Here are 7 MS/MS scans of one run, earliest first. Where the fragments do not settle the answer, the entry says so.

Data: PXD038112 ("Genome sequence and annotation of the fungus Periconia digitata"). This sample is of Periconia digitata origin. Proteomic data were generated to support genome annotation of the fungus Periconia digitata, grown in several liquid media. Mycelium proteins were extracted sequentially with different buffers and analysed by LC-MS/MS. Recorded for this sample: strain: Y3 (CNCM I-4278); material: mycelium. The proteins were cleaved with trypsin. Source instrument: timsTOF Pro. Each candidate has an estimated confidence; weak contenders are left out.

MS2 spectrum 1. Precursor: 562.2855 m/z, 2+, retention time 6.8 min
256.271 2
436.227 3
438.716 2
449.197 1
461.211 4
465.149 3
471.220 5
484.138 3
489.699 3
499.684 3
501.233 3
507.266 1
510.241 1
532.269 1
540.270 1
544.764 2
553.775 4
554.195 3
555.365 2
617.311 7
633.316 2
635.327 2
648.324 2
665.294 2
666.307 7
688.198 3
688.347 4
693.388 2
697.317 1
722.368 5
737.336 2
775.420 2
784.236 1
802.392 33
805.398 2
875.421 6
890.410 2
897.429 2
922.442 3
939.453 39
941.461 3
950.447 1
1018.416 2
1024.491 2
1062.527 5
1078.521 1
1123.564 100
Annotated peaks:
y5: 617.311
y6: 688.347
y7: 802.392
y8: 939.453
b4: 436.227
b5: 507.266
b6: 635.327
precursor-NH3²⁺: 553.775
precursor: 1123.564
What it could be:
1. AIHNAQAGWR: 0.99
Modified residues: none
Mass error: -10.5 ppm
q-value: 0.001
Protein: 6-phosphogluconate dehydrogenase, decarboxylating (PDIGIT_LOCUS8259, A0A9W4XRT0)
Protein positions: 401-410
Stretches of unproven order: A1-I2, A7-R10

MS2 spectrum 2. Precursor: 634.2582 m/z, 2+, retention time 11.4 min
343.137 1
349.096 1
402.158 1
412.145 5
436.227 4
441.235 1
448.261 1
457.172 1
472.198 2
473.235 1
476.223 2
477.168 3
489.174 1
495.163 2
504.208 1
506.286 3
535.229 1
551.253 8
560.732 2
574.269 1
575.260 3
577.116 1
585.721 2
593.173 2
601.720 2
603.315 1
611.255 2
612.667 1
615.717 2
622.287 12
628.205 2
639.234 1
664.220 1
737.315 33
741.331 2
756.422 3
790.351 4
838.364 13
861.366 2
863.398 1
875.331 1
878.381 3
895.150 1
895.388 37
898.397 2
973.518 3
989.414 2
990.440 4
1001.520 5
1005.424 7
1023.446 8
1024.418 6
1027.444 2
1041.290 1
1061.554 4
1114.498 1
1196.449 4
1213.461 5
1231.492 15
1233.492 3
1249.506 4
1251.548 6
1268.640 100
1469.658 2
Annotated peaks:
y3: 436.227
y4: 551.253
y5: 622.287
y6: 737.315
y7: 838.364
y8: 895.388
y9: 1023.446
y9-H2O: 1005.424
y10-H2O²⁺: 560.732
b4-H2O: 412.145
internal DQGT: 402.158
What it could be:
1. EDQGTDADNFR: 0.99
Modified residues: none
Mass error: -7.4 ppm
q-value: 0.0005
Protein: Urease (PDIGIT_LOCUS12424, A0A9W4UR52)
Protein positions: 237-247
Stretches of unproven order: E1-D2, N9-R11

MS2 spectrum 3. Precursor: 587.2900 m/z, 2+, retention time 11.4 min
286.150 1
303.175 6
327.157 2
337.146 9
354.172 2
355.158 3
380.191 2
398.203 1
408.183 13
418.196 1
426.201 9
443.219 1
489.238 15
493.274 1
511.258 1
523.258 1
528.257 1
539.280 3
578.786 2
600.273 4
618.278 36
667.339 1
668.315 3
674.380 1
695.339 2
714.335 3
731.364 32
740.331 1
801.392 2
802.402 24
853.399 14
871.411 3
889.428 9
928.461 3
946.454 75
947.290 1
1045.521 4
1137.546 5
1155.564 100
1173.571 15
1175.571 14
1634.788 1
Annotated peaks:
y2: 303.175
y3: 418.196
y4: 489.238
y5: 618.278
y6: 731.364
y7: 802.402
y8: 889.428
y9: 946.454
y10: 1045.521
y10²⁺: 523.258
b5: 443.219
b9: 871.411
y2-NH3: 286.150
y5-H2O: 600.273
y6-NH3: 714.335
b4-H2O: 354.172
b4-NH3: 355.158
b5-NH3: 426.201
b6-NH3: 539.280
b7-H2O: 667.339
b7-NH3: 668.315
b9-H2O: 853.399
precursor-NH3²⁺: 578.786
precursor: 1173.571
What it could be:
1. QVGSALEADQR: 0.99
Modified residues: none
Mass error: -11.2 ppm
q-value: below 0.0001
Protein: Uncharacterized protein (PDIGIT_LOCUS6694, A0A9W4UCF4)
Protein positions: 620-630
Stretches of unproven order: Q10-R11

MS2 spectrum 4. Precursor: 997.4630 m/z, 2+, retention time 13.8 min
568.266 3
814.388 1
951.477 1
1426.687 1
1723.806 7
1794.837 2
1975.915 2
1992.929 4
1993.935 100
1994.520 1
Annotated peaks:
y8: 814.388
y15: 1426.687
y18: 1723.806
y19: 1794.837
b6: 568.266
precursor: 1993.935
What it could be:
1. AQAPAEPSQAAASPSEADAPK: 0.60

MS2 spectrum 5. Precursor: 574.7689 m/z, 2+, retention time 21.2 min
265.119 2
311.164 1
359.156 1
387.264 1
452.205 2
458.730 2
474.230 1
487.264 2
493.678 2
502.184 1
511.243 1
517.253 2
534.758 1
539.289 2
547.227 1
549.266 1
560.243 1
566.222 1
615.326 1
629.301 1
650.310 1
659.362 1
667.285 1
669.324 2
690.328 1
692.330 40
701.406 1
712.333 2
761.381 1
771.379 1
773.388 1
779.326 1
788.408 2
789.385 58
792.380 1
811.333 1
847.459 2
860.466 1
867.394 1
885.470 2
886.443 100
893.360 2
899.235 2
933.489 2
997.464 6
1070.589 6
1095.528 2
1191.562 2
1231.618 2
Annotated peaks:
y6: 692.330
y7: 789.385
y8: 886.443
y9²⁺: 517.253
y7-H2O: 771.379
internal PPPGAE: 549.266
What it could be:
1. DFPPPGAEYR: 0.90
Modified residues: none
Mass error: -5.7 ppm
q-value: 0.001
Protein: Mitochondrial glycine transporter (PDIGIT_LOCUS828, A0A9W4XGL9)
Protein positions: 529-538
Stretches of unproven order: P5-R10

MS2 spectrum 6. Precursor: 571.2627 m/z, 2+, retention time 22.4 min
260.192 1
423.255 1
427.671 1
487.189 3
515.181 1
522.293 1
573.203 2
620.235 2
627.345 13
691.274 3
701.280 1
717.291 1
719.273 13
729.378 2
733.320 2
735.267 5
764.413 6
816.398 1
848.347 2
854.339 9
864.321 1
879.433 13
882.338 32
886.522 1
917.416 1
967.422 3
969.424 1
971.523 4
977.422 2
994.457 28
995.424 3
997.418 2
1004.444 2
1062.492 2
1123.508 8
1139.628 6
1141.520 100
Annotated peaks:
y2: 260.192
y3: 423.255
y5: 627.345
y6: 764.413
y7: 879.433
y8: 994.457
b4: 515.181
b6: 719.273
b7: 882.338
b8: 995.424
b6-H2O: 701.280
b7-H2O: 864.321
b8-H2O: 977.422
a4: 487.189
a6: 691.274
a7: 854.339
a8: 967.422
precursor: 1141.520
What it could be:
1. FDDHGFYIK: 0.99
Modified residues: none
Mass error: -11.5 ppm
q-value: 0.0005
Protein: FAD/NAD(P)-binding domain-containing protein (PDIGIT_LOCUS13731, A0A9W4XWA4)
Protein positions: 67-75
Stretches of unproven order: G5-F6

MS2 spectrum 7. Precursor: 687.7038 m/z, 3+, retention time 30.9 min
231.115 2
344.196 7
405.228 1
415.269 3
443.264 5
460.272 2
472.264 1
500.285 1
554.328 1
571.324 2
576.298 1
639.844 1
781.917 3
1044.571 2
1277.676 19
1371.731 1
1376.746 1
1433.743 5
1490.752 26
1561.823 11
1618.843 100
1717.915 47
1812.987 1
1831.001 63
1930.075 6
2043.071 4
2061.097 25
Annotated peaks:
y4: 460.272
y11: 1277.676
y12: 1376.746
y15: 1561.823
y16: 1618.843
y17: 1717.915
y18: 1831.001
y19: 1930.075
b2: 231.115
b3: 344.196
b4: 443.264
b5: 500.285
b6: 571.324
y18-H2O: 1812.987
a4: 415.269
precursor: 2061.097
What it could be:
1. MVLVGAGGVPHQQLVDLAEK: 0.90
Modified residues: none
Mass error: -9.3 ppm
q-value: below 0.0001
Protein: mitochondrial processing peptidase (PDIGIT_LOCUS12868, A0A9W4UPE9)
Protein positions: 227-246
Stretches of unproven order: P10-D16, L17-K20